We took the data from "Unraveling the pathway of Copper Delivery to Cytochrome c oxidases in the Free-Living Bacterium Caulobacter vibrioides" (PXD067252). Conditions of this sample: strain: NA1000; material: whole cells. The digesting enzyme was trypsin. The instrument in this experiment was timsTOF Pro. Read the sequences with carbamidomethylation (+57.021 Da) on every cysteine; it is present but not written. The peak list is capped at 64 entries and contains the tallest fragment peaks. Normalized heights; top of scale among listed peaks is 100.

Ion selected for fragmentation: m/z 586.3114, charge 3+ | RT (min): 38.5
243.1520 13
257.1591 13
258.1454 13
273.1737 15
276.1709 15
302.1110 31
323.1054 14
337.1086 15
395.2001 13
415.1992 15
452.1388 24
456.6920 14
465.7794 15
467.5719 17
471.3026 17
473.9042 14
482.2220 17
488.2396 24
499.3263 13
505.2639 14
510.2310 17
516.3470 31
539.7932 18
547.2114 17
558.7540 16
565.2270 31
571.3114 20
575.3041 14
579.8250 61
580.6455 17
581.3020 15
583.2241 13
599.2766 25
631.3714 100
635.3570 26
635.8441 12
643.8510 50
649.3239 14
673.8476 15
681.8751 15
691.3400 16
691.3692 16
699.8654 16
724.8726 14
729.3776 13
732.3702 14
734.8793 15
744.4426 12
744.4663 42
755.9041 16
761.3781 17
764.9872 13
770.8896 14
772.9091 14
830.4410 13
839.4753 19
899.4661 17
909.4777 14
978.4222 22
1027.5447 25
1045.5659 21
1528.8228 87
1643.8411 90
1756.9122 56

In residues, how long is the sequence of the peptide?
14 residues.

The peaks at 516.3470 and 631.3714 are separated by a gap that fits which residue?
That is a gap of 115.0244, so it matches aspartate (D) (residue mass 115.0269).

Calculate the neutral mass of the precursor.
That works out to 1755.912 Da: (m/z − 1.00728) × 3.

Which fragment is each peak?
516.35 → y4
631.37 → y5
744.47 → y6
465.78 → y7++
1045.57 → y8
579.83 → y9++
643.85 → y10++
1528.82 → y12
1643.84 → y13
599.28 → b5
257.16 → y2-H2O
258.15 → y2-NH3
499.33 → y4-NH3
1027.54 → y8-H2O
571.31 → y9-NH3++
635.36 → y10-NH3++
755.90 → y12-H2O++
580.65 → p-NH3+++
1756.91 → p
302.11 → internal DW
415.20 → internal LDW

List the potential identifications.
LDNQQLDWLDKLQK [99%]

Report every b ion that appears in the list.
b5.

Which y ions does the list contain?
y4, y5, y6, y7, y8, y9, y10, y12 and y13.